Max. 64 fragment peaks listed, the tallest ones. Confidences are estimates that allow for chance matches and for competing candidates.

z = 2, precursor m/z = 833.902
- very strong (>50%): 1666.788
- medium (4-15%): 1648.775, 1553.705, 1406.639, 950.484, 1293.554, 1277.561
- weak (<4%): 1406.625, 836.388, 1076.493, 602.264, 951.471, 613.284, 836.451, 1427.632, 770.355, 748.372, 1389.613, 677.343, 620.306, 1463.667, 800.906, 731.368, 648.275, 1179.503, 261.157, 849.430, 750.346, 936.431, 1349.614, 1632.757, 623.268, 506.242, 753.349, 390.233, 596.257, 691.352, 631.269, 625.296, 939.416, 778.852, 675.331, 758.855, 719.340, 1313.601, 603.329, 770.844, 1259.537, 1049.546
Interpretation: IFINNEWHNSVSGK + a sodium ion in place of a proton (+21.982 Da) (site open)
Conf.: fairly high, 90%
Organism: Mus musculus
Precursor neutral mass: 1665.789 Da
Annotated peaks:
- y4, 390.233
- y10, 1179.503
- y11, 1293.554
- y12, 1406.639
- y13, 1553.705
- b2, 261.157
- b6, 753.349
- b7, 939.416
- b8, 1076.493
- b10, 1277.561
- b12, 1463.667
- y12-NH3, 1389.613
- b10-H2O, 1259.537
- p, 1666.788

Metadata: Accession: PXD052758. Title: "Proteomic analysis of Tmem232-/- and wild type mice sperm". The specimen is from Mus musculus. Sample conditions: material: sperm from caudal epididymis; time: 8 weeks old; multiplexed genotypes: Tmem232 knockout and wild type. Protease for the digest: trypsin. The measurements were made on timsTOF Pro. Fragment peaks have been charge-reduced to 1+ wherever their charge could be determined.